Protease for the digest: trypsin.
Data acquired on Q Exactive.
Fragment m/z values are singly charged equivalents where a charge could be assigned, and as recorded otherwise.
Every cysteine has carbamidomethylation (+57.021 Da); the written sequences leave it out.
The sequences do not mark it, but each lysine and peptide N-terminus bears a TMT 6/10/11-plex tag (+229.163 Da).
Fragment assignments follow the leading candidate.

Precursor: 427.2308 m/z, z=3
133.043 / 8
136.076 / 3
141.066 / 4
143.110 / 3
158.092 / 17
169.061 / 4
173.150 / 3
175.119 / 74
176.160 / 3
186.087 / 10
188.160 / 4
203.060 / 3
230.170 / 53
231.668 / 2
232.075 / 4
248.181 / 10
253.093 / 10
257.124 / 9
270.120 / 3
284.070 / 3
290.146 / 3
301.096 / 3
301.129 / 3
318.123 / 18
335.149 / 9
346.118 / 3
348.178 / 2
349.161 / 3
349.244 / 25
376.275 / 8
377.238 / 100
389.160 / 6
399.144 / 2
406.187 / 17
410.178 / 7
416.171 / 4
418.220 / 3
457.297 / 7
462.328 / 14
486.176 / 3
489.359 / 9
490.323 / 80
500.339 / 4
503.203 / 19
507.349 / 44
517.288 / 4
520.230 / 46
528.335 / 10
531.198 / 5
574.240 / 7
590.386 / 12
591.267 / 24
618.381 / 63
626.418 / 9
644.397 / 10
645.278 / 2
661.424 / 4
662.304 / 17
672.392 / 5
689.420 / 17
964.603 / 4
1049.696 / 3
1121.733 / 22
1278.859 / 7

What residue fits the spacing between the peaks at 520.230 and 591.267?
The difference is 71.037, which corresponds to alanine (A), residue mass 71.037.

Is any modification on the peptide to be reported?
Modifications to report: none.

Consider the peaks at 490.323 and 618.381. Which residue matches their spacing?
Observed difference: 128.058. Matching residue: glutamine (Q). Residue mass: 128.059.

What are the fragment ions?
y1 +R = 175.119 | y2 +C = 335.149 | y3 +A = 406.187 | y4 +N = 520.230 | y5 +A = 591.267 | y6 +A = 662.304 | b1 +F = 377.238 | b2 +L = 490.323 | b3 +Q = 618.381 | b4 +A = 689.420 | y1-NH3 = 158.092 | y2-NH3 = 318.123 | y3-NH3 = 389.160 | y4-NH3 = 503.203 | y5-NH3 = 574.240 | y6-NH3 = 645.278 | b4-NH3 = 672.392 | a1 = 349.244 | a2 = 462.328 | a3 = 590.386 | a4 = 661.424 | AN internal = 186.087 | AC internal = 232.075 | AAN internal = 257.124 | NAC internal = 346.118 | immonium C(cam) = 133.043 | intact tag = 230.170

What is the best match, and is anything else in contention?
FLQAANACR (very strong, 99%)

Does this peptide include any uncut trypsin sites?
Count: 0.

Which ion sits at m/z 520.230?
The peak at m/z 520.230 is assigned to y4, which represents the last 4 residues (NACR), charge 1+.

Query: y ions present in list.
y1, y2, y3, y4, y5 and y6.

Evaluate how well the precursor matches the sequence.
The m/z calculates to 427.2308, so the error is 0.0 ppm.